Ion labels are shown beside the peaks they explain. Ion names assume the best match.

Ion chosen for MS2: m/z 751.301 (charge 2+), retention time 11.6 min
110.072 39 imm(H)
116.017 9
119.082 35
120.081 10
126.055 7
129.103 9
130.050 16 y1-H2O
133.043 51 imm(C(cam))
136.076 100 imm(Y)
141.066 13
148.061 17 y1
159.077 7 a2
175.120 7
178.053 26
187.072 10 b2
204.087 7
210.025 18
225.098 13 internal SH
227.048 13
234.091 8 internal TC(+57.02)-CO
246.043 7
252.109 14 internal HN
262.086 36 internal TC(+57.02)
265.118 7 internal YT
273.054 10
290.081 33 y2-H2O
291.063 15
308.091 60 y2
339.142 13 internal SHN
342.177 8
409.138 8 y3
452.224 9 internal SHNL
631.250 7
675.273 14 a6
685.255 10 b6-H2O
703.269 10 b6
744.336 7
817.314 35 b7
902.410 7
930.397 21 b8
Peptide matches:
1. ADYESHNLYTC(+57.02)E (confidence 99%)
Formula: C63H88N16O25S
Monoisotopic mass: 1500.5827 Da
Explained intensity: 71%
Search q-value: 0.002
Termini: one end was not made by the enzyme
Order not shown by the fragments: A1-D2, Y3-H6

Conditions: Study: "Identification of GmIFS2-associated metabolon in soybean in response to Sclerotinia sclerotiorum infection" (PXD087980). In terms of species, the sample is from Glycine max. The study looks for proteins that associate with soybean isoflavone synthase 2 (GmIFS2) in stems infected with Sclerotinia sclerotiorum, to characterise the isoflavonoid metabolon linked to glyceollin biosynthesis. GmIFS2-YFP transgenic plants were pulled down with anti-GFP beads and compared with wild-type extracts spiked with recombinant YFP, with three biological replicates per group. Proteins were subjected to digestion with trypsin. The peptides were measured on Q Exactive.